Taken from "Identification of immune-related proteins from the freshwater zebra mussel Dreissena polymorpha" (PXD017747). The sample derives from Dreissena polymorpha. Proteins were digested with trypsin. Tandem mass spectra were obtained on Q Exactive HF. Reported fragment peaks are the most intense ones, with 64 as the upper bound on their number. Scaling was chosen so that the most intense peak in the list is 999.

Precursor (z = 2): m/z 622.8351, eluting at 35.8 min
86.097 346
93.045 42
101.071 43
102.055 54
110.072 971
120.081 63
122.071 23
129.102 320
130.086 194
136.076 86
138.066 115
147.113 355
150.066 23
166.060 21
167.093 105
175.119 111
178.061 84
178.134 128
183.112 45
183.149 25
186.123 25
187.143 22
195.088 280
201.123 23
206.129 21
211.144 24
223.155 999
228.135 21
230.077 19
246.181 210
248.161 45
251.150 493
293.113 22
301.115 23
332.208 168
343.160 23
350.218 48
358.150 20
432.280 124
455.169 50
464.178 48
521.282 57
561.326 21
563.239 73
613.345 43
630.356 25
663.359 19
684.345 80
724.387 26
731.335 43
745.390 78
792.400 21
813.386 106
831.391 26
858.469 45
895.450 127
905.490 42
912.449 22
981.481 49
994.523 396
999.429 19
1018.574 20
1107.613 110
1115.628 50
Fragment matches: 86.10 = Imm-L/I, 102.06 = Imm-E, 110.07 = Imm-H, 129.10 = y1-H2O, 130.09 = y1-NH3, 136.08 = Imm-Y, 147.11 = y1, 223.16 = a2, 246.18 = y2, 251.15 = b2, 293.11 = internal YE, 332.21 = b3-H2O, 350.22 = b3, 432.28 = y4, 464.18 = internal GNYE, 521.28 = b5, 561.33 = y5, 684.35 = b6, 724.39 = y6, 813.39 = b7, 895.45 = y8, 912.45 = b8, 981.48 = b9-H2O, 994.52 = y9, 1107.61 = y10
Ranked matches:
* HIVGNYEVSVK - 99%
Modified residues: none
Molecular formula: C56H89N15O17
Calculated mass: 1243.6561 Da
Error: -0.4 ppm
Residues whose order the peaks leave open: G4-N5